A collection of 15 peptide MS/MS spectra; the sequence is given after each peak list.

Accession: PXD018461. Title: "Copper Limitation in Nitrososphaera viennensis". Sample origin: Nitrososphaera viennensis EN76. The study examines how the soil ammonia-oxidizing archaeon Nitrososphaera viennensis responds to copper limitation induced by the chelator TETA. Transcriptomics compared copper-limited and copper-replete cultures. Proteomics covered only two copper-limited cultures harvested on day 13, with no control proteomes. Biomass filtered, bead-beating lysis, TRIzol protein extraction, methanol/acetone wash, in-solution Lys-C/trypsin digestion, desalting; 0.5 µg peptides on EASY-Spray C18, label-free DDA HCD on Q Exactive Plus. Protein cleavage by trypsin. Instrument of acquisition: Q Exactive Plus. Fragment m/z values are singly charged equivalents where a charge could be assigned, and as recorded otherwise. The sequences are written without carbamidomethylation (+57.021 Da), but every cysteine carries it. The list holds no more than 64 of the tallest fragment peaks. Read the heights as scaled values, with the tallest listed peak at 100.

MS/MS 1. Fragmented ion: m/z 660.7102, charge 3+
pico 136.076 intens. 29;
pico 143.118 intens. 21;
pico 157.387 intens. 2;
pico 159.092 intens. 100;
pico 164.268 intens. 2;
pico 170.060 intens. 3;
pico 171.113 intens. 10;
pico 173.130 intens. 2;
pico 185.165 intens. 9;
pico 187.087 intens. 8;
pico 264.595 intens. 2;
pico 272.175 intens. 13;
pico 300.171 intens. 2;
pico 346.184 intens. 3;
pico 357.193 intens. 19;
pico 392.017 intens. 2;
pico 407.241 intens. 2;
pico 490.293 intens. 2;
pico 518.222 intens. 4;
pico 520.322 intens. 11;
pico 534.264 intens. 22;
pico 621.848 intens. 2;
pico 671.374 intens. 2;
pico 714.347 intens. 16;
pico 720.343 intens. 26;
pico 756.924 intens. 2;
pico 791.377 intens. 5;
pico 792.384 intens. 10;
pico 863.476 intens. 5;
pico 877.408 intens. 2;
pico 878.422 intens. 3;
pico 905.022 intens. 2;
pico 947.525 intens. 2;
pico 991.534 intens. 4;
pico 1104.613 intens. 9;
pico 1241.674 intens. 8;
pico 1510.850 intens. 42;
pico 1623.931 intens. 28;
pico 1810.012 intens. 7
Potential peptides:
- GLWIGLVHLQNLDRFAK - 90%
Modified residues: none; Measured neutral mass: 1979.109 Da
Matched peaks: 863.476 y7; 991.534 y8; 1104.613 y9; 1241.674 y10; 1510.850 y13; 1623.931 y14; 1810.012 y15; 171.113 b2; 357.193 b3; 143.118 a2; 272.175 int(LW-CO); 300.171 int(LW); 407.241 int(GLVH); 159.092 imm W

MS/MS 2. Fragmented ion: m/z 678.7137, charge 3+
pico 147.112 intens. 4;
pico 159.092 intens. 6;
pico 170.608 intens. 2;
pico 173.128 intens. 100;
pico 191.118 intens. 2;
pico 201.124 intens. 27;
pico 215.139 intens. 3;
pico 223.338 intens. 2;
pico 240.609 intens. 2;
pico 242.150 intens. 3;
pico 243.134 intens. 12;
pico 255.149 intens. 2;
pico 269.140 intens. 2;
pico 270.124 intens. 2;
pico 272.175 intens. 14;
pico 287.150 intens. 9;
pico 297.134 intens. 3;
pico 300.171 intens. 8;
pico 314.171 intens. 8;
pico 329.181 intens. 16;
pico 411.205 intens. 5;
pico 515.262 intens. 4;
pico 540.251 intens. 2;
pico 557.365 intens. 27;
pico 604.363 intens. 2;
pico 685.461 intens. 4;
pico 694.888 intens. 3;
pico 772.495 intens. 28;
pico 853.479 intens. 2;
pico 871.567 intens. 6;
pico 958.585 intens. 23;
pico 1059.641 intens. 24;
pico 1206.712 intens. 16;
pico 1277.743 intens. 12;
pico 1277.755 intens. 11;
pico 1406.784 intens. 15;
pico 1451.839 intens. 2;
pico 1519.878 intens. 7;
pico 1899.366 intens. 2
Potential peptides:
- SLQWLEAFTSVSKPLSLK - 99%
Modified residues: none; Measured neutral mass: 2033.119 Da
Matched peaks: 147.112 y1; 557.365 y5; 685.461 y6; 772.495 y7; 871.567 y8; 958.585 y9; 1059.641 y10; 1206.712 y11; 1277.743 y12; 1406.784 y13; 1519.878 y14; 853.479 y15^2; 201.124 b2; 329.181 b3; 515.262 b4; 694.888 y13-H2O^2; 173.128 a2; 215.139 int(LE-CO); 242.150 int(LQ); 243.134 int(LE); 272.175 int(WL-CO); 300.171 int(WL); 314.171 int(LEA); 159.092 imm W

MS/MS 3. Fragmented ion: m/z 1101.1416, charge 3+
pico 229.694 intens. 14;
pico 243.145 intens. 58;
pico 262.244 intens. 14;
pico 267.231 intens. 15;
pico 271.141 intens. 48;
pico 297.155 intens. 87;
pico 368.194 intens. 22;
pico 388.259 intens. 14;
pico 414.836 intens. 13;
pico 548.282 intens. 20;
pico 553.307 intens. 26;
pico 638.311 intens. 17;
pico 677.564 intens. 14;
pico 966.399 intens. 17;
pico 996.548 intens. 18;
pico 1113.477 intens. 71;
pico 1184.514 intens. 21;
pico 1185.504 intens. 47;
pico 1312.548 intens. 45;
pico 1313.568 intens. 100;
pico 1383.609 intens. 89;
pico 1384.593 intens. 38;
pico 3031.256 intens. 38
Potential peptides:
- AAGAPAQAGKCPSCGYQNEAGAAFCEECGAKL - 90%
Modified residues: only the fixed ones; Measured neutral mass: 3300.403 Da
Matched peaks: 388.259 y4; 548.282 y5; 966.399 y8; 1113.477 y9; 1184.514 y10; 1312.548 y12; 1383.609 y13; 3031.256 y28; 271.141 b4; 368.194 b5; 1384.593 b15; 243.145 a4; 297.155 int(PAQ); 553.307 int(PAQAGK)

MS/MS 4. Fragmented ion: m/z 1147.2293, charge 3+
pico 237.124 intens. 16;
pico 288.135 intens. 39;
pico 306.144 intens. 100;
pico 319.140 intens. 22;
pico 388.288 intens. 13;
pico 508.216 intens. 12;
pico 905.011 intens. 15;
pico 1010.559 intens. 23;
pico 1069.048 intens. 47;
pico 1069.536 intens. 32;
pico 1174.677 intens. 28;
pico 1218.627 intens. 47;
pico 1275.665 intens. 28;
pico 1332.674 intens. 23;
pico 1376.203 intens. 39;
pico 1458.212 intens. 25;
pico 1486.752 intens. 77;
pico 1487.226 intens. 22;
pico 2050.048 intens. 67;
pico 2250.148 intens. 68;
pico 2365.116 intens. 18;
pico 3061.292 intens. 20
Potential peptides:
- GFTYGYSDLWLSPETRQEIADTIQKTYEK - 90%
Modified residues: none; Measured neutral mass: 3438.666 Da
Matched peaks: 1010.559 y8; 2050.048 y17; 1069.048 y18^2; 2250.148 y19; 1218.627 y20^2; 1332.674 y22^2; 1376.203 y23^2; 306.144 b3; 288.135 b3-H2O; 508.216 b5-H2O

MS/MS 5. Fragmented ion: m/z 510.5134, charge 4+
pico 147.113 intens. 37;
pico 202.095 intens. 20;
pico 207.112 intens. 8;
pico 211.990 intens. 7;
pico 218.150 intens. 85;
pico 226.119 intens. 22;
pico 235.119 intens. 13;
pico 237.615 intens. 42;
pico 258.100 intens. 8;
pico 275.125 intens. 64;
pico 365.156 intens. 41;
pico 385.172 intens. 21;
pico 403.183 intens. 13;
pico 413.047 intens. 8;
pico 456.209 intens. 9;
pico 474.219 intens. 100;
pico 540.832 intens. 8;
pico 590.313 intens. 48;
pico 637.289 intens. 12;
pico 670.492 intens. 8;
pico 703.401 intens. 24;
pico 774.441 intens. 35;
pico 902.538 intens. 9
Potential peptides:
- HHQAYTDGLNKALGSLDAK - 99%
Modified residues: none; Measured neutral mass: 2038.024 Da
Matched peaks: 147.113 y1; 218.150 y2; 590.313 y6; 703.401 y7; 774.441 y8; 902.538 y9; 275.125 b2; 403.183 b3; 202.095 b3^2; 474.219 b4; 237.615 b4^2; 637.289 b5; 385.172 b3-H2O; 456.209 b4-H2O

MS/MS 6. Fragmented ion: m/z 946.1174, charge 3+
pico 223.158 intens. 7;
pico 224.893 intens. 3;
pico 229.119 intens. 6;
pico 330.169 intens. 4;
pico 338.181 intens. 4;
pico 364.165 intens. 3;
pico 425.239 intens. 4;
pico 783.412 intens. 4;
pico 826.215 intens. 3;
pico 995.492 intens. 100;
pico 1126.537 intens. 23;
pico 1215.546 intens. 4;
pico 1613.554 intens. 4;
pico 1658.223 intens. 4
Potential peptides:
- VETLITESTYGNSSDIMPDQAFVYR - 90%
Modified residues: none; Measured neutral mass: 2835.330 Da
Matched peaks: 338.181 y2; 783.412 y6; 995.492 y8; 1126.537 y9; 229.119 b2; 330.169 b3; 425.239 b4-H2O

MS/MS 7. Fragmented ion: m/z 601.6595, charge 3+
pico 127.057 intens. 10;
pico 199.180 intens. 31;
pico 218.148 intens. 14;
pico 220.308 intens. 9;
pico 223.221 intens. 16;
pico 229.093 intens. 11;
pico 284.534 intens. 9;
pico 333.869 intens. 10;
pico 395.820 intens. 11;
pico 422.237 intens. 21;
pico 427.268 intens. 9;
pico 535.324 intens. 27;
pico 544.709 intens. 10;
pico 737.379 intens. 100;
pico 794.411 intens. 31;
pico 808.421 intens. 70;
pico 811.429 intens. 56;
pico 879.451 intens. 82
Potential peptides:
- IINNLNELAASDLGFAK - 90%
Modified residues: none; Measured neutral mass: 1801.957 Da
Matched peaks: 218.148 y2; 422.237 y4; 535.324 y5; 737.379 y7; 808.421 y8; 879.451 y9; 811.429 b7; 794.411 b7-NH3; 199.180 a2; 229.093 int(NN)

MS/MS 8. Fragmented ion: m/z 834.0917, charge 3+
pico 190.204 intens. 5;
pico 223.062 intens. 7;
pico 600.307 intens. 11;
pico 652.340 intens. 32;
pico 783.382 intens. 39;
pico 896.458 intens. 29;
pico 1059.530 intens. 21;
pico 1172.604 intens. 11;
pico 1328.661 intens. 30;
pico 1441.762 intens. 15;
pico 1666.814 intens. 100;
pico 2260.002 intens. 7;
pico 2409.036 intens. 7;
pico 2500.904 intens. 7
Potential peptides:
- RIWTTDQLNAELYIMGSYGLR - 90%
Modified residues: none; Measured neutral mass: 2499.253 Da
Matched peaks: 652.340 y6; 783.382 y7; 896.458 y8; 1059.530 y9; 1172.604 y10; 600.307 b10^2; 1328.661 b11; 1441.762 b12

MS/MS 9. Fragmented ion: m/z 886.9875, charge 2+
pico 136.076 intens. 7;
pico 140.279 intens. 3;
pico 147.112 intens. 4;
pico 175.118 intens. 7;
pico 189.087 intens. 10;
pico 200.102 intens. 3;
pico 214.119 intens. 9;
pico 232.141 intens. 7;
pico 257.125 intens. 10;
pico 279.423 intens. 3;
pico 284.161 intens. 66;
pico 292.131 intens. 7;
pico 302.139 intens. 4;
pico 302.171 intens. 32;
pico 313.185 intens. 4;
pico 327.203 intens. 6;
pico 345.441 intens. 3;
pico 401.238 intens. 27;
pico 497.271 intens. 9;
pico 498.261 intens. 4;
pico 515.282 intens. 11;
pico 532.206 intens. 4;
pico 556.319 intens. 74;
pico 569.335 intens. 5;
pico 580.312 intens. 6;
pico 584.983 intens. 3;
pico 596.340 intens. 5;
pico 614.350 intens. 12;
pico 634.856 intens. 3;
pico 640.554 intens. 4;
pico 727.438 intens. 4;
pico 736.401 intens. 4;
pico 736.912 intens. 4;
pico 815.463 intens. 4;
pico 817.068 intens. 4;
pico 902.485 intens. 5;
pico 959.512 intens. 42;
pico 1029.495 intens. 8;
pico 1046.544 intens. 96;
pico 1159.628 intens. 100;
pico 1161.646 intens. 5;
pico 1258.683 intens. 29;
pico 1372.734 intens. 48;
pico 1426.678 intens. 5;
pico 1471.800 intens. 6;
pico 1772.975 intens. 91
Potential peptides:
- STIVNVLSGSMKPNLGR - 99%
Modified residues: none; Measured neutral mass: 1771.960 Da
Matched peaks: 175.118 y1; 232.141 y2; 556.319 y5; 815.463 y7; 902.485 y8; 959.512 y9; 1046.544 y10; 1159.628 y11; 580.312 y11^2; 1258.683 y12; 1372.734 y13; 1471.800 y14; 736.401 y14^2; 189.087 b2; 302.171 b3; 401.238 b4; 515.282 b5; 614.350 b6; 727.438 b7; 284.161 b3-H2O; 497.271 b5-H2O; 498.261 b5-NH3; 596.340 b6-H2O; 1772.975 p; 214.119 int(VN); 313.185 int(VNV); 327.203 int(IVN)

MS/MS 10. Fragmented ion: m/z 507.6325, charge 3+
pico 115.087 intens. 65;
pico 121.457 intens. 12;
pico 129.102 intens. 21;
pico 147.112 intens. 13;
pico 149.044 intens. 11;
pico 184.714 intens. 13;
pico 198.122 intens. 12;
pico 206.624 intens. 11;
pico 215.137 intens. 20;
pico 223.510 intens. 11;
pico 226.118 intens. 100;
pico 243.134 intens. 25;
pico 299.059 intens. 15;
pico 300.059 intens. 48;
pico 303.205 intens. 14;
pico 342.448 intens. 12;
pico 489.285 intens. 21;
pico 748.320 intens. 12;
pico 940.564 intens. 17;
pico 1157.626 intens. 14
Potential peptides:
- LEIPQPQIIWVGK - 90%
Modified residues: none; Measured neutral mass: 1519.876 Da
Matched peaks: 147.112 y1; 303.205 y3; 489.285 y4; 940.564 y8; 243.134 b2; 129.102 y1-H2O; 215.137 a2

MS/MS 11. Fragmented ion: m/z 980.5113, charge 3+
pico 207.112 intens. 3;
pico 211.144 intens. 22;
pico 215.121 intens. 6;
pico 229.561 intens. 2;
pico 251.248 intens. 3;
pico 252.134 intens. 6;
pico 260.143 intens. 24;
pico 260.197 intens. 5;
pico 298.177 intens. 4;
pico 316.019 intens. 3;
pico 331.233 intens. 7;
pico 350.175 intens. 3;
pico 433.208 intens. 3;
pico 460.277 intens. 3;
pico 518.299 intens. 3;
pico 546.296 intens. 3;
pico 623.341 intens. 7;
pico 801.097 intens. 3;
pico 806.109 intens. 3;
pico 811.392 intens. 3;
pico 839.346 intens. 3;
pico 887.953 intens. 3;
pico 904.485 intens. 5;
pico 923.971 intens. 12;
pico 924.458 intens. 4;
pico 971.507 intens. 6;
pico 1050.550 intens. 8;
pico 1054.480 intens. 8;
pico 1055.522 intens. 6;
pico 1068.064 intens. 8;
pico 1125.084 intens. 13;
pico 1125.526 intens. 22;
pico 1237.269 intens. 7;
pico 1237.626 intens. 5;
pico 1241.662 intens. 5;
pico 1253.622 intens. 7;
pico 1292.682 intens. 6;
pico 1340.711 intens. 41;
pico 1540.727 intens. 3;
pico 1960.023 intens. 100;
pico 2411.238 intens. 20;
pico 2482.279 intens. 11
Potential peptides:
- MKPTAYLVNTSRGEIIDENALYEALK - 90%
Modified residues: none; Measured neutral mass: 2938.512 Da
Matched peaks: 260.197 y2; 331.233 y3; 460.277 y4; 623.341 y5; 1050.550 y9; 1068.064 y19^2; 2411.238 y21; 2482.279 y22; 1241.662 y22^2; 1340.711 y24^2; 260.143 b2; 904.485 b8; 433.208 int(PTAY); 546.296 int(PTAYL)

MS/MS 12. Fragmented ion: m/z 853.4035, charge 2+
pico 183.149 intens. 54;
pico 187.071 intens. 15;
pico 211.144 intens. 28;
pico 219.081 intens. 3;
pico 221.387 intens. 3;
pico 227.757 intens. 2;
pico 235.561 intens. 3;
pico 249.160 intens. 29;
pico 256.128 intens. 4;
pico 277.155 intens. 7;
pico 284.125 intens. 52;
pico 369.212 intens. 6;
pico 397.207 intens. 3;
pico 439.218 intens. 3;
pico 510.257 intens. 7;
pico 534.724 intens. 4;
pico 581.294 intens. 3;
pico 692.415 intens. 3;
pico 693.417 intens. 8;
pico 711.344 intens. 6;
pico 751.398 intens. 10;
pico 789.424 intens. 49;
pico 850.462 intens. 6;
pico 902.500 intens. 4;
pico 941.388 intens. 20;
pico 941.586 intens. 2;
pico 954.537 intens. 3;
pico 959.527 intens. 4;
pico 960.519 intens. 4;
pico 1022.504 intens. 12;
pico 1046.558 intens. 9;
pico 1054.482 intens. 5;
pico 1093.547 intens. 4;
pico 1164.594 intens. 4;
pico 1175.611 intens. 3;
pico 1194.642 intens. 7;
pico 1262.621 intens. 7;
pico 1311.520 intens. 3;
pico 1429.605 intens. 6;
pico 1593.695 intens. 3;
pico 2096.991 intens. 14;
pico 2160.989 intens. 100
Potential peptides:
- GEGEASESGIPGDFVVR - 90%
Modified residues: none; Measured neutral mass: 1704.792 Da
Matched peaks: 789.424 y7; 902.500 y8; 959.527 y9; 1046.558 y10; 1175.611 y11; 1262.621 y12; 187.071 b2

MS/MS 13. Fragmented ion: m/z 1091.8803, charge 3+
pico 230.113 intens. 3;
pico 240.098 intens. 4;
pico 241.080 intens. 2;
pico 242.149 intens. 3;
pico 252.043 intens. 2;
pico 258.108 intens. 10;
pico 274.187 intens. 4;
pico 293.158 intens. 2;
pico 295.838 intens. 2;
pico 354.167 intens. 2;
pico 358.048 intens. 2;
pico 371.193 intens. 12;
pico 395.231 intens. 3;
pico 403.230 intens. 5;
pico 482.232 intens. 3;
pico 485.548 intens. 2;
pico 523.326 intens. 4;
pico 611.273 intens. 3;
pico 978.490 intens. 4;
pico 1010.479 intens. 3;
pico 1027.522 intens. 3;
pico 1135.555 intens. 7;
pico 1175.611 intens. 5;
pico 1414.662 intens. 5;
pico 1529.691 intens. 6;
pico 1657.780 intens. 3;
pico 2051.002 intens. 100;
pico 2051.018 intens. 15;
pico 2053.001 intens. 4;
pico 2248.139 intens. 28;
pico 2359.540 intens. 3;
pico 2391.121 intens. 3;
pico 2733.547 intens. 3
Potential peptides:
- QEIQEQTGIPVPPSIKDFMFNGWLDEVR - 90%
Modified residues: none; Measured neutral mass: 3272.619 Da
Matched peaks: 274.187 y2; 403.230 y3; 1135.555 y9; 2051.002 y17; 258.108 b2; 371.193 b3; 240.098 b2-H2O; 241.080 b2-NH3; 354.167 b3-NH3; 611.273 b5-NH3; 1010.479 b9-NH3; 230.113 a2; 242.149 int(IQ); 395.231 int(PPSI); 523.326 int(PPSIK)

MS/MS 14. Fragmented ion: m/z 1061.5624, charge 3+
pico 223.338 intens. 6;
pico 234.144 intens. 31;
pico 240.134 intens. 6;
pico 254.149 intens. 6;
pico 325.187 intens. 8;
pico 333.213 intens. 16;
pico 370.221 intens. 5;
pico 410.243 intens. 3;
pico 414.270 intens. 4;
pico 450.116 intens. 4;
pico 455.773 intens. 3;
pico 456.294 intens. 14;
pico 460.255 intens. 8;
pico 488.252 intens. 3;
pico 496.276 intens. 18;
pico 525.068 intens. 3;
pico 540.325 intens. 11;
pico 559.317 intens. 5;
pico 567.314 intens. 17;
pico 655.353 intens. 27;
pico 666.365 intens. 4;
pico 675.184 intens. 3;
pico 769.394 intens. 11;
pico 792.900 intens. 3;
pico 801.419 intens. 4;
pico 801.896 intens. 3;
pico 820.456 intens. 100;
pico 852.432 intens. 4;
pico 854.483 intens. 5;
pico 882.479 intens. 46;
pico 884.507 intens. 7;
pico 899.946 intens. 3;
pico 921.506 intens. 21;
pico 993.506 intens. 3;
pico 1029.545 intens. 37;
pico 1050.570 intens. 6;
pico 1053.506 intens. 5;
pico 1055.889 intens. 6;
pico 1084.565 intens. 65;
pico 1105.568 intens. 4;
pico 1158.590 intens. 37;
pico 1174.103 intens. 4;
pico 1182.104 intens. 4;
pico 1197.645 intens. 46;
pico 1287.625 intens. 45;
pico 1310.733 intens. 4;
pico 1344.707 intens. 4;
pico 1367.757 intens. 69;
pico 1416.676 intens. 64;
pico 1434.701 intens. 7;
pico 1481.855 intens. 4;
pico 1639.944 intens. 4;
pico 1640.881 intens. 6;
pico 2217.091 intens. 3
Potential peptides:
- NRVAVDNIFEEEKGTLGLIYTPGVAYVSK - 98%
Modified residues: none; Measured neutral mass: 3181.665 Da
Matched peaks: 234.144 y2; 333.213 y3; 496.276 y4; 567.314 y5; 820.456 y8; 921.506 y9; 1084.565 y10; 1197.645 y11; 1310.733 y12; 1367.757 y13; 370.221 b3; 540.325 b5; 655.353 b6; 769.394 b7; 882.479 b8; 1029.545 b9; 1158.590 b10; 1287.625 b11; 1416.676 b12; 1182.104 b21^2; 899.946 b16-NH3^2; 854.483 a8; 1055.889 p-NH3^3; 254.149 int(PGV); 325.187 int(PGVA); 488.252 int(PGVAY)

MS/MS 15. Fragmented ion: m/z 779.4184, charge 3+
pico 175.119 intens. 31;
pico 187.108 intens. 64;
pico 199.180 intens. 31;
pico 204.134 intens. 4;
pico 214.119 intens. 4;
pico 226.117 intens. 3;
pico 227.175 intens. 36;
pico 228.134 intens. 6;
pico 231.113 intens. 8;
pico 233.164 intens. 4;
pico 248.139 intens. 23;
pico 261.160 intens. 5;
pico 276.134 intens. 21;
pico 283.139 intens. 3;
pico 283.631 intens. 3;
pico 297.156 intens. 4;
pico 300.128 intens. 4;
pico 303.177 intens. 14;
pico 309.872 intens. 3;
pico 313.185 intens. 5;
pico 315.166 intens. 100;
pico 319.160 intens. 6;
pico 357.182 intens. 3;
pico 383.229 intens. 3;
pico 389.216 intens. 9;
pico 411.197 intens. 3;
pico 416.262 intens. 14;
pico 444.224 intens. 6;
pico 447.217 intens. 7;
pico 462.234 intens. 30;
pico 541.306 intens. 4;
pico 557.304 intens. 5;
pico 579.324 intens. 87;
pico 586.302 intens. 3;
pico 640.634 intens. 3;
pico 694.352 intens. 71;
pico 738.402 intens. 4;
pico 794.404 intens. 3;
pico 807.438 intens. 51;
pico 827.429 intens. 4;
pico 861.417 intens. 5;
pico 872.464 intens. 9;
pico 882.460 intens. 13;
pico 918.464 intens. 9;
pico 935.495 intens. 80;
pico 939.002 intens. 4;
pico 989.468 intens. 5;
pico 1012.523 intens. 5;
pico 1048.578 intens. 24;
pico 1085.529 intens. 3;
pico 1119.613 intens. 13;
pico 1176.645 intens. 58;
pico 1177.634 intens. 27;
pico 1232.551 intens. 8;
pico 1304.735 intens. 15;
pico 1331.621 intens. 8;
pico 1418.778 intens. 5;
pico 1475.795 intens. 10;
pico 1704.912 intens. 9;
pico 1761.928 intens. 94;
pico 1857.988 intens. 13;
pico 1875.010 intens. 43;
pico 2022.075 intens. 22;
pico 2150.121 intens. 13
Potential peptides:
- SVQFLGTQGNKGAIQIDYIQR - 99%
Modified residues: none; Measured neutral mass: 2335.233 Da
Matched peaks: 175.119 y1; 303.177 y2; 416.262 y3; 579.324 y4; 694.352 y5; 807.438 y6; 935.495 y7; 1048.578 y8; 1119.613 y9; 1176.645 y10; 1304.735 y11; 1418.778 y12; 1475.795 y13; 738.402 y13^2; 1704.912 y15; 1761.928 y16; 1875.010 y17; 2022.075 y18; 2150.121 y19; 187.108 b2; 315.166 b3; 462.234 b4; 918.464 b9; 872.464 y16-H2O^2; 1857.988 y17-NH3; 297.156 b3-H2O; 444.224 b4-H2O; 557.304 b5-H2O; 228.134 int(VQ); 233.164 int(FL-CO); 248.139 int(QF-CO); 261.160 int(FL); 276.134 int(QF); 300.128 int(QGN); 313.185 int(AIQ); 389.216 int(QFL)